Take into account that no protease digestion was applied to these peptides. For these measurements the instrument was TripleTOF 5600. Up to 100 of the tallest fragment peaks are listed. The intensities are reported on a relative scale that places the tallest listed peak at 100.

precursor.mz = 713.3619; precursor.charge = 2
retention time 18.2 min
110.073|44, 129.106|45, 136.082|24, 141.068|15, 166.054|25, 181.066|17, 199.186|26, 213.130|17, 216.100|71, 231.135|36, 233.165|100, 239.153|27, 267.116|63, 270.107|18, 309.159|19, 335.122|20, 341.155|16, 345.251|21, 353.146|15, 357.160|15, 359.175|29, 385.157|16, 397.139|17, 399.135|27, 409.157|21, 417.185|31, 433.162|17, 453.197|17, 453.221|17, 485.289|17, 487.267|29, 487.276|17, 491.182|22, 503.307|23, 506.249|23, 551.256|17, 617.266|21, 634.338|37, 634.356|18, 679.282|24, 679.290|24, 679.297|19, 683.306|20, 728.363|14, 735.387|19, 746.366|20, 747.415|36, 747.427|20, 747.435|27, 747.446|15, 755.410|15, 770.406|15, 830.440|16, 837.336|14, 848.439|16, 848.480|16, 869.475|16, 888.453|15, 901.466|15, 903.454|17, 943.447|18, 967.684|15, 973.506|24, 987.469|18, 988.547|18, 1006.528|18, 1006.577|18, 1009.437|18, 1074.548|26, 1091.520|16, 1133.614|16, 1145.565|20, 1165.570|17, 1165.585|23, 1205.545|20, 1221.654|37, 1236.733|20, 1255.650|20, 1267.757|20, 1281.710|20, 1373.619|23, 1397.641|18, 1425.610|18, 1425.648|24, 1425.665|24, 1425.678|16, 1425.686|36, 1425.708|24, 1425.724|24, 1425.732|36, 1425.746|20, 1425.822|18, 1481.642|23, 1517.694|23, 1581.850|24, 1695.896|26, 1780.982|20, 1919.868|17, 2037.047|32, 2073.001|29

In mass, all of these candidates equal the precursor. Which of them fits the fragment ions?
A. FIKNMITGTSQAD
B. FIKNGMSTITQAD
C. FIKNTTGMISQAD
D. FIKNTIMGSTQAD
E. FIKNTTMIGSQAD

Select A (FIKNMITGTSQAD). In terms of matched b and y ions, the counts are 8 for A, 3 for B, 4 for C, 4 for D and 4 for E.

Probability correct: 99%
Marked peaks:
679.290  y7
1165.570  y11
503.307  b4
634.338  b5
747.427  b6
848.480  b7
1006.528  b9
1221.654  b11
485.289  b4-H2O
830.440  b7-H2O
888.453  b8-NH3
988.547  b9-H2O
233.165  a2
1425.724  p